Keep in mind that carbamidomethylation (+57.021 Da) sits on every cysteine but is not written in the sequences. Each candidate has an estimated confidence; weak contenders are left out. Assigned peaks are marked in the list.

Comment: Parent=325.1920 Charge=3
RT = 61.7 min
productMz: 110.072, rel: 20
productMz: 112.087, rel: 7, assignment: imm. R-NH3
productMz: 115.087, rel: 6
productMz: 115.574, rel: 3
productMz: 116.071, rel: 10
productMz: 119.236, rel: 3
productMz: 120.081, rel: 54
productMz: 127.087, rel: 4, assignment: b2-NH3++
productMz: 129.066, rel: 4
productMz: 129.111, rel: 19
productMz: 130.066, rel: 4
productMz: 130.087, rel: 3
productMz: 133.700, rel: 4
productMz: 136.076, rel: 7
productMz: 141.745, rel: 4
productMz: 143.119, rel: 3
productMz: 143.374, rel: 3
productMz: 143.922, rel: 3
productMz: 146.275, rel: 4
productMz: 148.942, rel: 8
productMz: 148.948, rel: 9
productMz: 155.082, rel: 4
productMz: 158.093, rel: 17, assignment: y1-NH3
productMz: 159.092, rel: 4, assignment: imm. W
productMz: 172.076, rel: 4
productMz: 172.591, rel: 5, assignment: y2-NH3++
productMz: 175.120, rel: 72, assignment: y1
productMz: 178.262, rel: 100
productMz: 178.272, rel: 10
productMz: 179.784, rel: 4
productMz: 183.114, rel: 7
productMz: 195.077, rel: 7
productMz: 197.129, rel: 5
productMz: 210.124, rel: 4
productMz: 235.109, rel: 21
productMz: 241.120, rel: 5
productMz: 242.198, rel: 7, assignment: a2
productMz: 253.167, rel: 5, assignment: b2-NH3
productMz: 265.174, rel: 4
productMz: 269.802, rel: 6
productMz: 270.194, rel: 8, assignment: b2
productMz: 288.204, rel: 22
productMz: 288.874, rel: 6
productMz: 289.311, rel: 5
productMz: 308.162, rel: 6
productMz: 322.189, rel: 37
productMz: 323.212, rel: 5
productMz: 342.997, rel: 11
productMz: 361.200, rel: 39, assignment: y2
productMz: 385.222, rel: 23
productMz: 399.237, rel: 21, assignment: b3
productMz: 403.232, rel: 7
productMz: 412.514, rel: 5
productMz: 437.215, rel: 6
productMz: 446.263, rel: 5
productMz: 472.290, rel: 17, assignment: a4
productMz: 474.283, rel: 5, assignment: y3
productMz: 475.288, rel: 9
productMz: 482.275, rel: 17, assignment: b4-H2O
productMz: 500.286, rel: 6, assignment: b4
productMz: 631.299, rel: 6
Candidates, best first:
- RIETIWR - fairly confident
Chemical formula: C44H72N14O11 | Backbone bonds with an ion: 5 of 6 | Source protein: Glutathione S-transferase protein (RHE_CH04014, Q2K328) | Location: 137-143 | Species: Rhizobium etli

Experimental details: The analysed material came from Rhizobium etli CFN 42. Comparative proteomics of Rhizobium etli CFN42 grown free-living for 6 h in ammonium-succinate minimal medium versus bacteroids isolated from Phaseolus vulgaris nodules at 18 days post-inoculation. Protein profiles were used to identify condition-specific isoenzymes and to infer transcriptional regulatory networks for each state. Conditions of this sample: strain: CFN42; material: bacteroids from root nodules; setting: symbiosis with Phaseolus vulgaris; time: 18 days post-inoculation. Cleavage enzyme: trypsin. How were the spectra acquired? On LTQ, using HCD.